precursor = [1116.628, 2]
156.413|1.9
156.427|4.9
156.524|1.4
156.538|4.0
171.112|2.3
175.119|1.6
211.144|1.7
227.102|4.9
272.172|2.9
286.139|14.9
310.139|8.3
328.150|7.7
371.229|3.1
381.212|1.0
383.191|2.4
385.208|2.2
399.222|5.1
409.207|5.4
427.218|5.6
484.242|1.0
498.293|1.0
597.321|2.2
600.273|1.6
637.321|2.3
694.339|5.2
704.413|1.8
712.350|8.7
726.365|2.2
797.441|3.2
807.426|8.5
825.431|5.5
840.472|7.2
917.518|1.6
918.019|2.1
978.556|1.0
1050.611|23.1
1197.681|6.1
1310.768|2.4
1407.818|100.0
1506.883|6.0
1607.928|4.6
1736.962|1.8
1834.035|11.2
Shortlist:
1. GIDLPETVPLFPLPGAVLMPR: very strong
Modified residues: none
Chemical formula: C105H170N24O27S
Theoretical neutral mass: 2231.2388 Da
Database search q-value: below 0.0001
Protein match: Peptidase S16, lon domain protein (Pden_2370, A1B4L6)
Taxon: Paracoccus denitrificans
Measured neutral mass: 2231.241 Da
Order not fixed by the main ion series: G1-I2, P12-L13, P14-M19
Fragment assignments:
y1 175.12
y2 272.17
y8 840.47
y10 1050.61
y11 1197.68
y12 1310.77
y13 1407.82
y13++ 704.41
y14 1506.88
y15 1607.93
y16 1736.96
y17 1834.04
y17++ 917.52
b2 171.11
b3 286.14
b4 399.22
b7 726.37
b8 825.43
b4-H2O 381.21
b8-H2O 807.43
a4 371.23
a8 797.44
int LP 211.14
int PE 227.10
int PET-H2O 310.14
int PET 328.15
int PETV 427.22
y17++ 13C 918.02

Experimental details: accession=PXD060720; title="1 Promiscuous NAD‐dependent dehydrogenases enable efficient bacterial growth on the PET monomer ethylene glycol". In terms of species, the sample is from Paracoccus denitrificans SD1. Proteolytic enzyme: trypsin. Acquisition details: instrument Orbitrap Exploris 480, fragmentation HCD.